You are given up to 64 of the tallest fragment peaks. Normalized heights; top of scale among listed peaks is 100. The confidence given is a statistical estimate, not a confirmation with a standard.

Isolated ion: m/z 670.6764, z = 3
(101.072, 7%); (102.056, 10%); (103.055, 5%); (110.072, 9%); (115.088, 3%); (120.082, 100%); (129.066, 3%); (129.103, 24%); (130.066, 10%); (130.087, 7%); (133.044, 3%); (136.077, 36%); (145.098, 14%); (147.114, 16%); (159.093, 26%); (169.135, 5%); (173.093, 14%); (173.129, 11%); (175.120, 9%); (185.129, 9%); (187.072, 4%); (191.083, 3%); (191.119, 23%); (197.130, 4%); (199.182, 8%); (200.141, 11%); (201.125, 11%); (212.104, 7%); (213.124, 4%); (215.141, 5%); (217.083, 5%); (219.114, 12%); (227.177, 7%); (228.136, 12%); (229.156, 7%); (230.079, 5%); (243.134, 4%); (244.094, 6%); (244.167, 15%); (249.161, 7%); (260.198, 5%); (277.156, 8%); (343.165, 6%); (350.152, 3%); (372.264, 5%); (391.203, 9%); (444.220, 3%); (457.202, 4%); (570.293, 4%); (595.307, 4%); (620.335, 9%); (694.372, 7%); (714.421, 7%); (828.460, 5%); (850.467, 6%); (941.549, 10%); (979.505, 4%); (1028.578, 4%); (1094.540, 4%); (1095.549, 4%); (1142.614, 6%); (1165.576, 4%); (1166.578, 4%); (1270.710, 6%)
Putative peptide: FAGDYWSEINIDNLKPK, 0.90
Modified residues: none; Formula: C93H136N22O28; Matched intensity: 59%; From protein: EF-hand domain-containing protein (CAALFM_C501980CA, A0A1D8PNB9); Taxon: Candida albicans; Precursor neutral mass: 2009.007 Da
Explained peaks:
(101.072, 7%) [internal-AG-CO]; (102.056, 10%) [imm E]; (103.055, 5%) [?]; (110.072, 9%) [?]; (115.088, 3%) [?]; (120.082, 100%) [imm F]; (129.066, 3%) [internal-AG]; (129.103, 24%) [y1-H2O]; (130.066, 10%) [?]; (130.087, 7%) [y1-NH3]; (133.044, 3%) [?]; (136.077, 36%) [imm Y]; (145.098, 14%) [?]; (147.114, 16%) [y1]; (159.093, 26%) [imm W]; (169.135, 5%) [?]; (173.093, 14%) [?]; (173.129, 11%) [?]; (175.120, 9%) [?]; (185.129, 9%) [?]; (187.072, 4%) [?]; (191.083, 3%) [?]; (191.119, 23%) [a2]; (197.130, 4%) [?]; (199.182, 8%) [?]; (200.141, 11%) [internal-IN-CO]; (201.125, 11%) [?]; (212.104, 7%) [?]; (213.124, 4%) [?]; (215.141, 5%) [internal-EI-CO]; (217.083, 5%) [internal-SE]; (219.114, 12%) [b2]; (227.177, 7%) [?]; (228.136, 12%) [internal-IN]; (229.156, 7%) [?]; (230.079, 5%) [internal-DN]; (243.134, 4%) [internal-EI]; (244.094, 6%) [internal-AGD]; (244.167, 15%) [y2]; (249.161, 7%) [?]; (260.198, 5%) [?]; (277.156, 8%) [?]; (343.165, 6%) [internal-NID]; (350.152, 3%) [internal-YW]; (372.264, 5%) [y3]; (391.203, 9%) [?]; (444.220, 3%) [?]; (457.202, 4%) [?]; (570.293, 4%) [?]; (595.307, 4%) [?]; (620.335, 9%) [?]; (694.372, 7%) [?]; (714.421, 7%) [y6]; (828.460, 5%) [?]; (850.467, 6%) [?]; (941.549, 10%) [y8]; (979.505, 4%) [?]; (1028.578, 4%) [?]; (1094.540, 4%) [?]; (1095.549, 4%) [?]; (1142.614, 6%) [?]; (1165.576, 4%) [?]; (1166.578, 4%) [?]; (1270.710, 6%) [y11]
Further peaks fit a co-eluting peptide: TAADEGVVSFWR, 2+, precursor 669.33. Ions: b2 173.093, y1 175.120, y4 595.307, y5 694.372, y7 850.467, y8 979.505, y9 1094.540, y10 1165.576

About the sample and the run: Sampled organism(s): Candida albicans. Experimental condition: material: isolated mitochondria; extract: FASP trypsin digest. Cleaved with trypsin. Setup: LTQ Orbitrap Elite, HCD.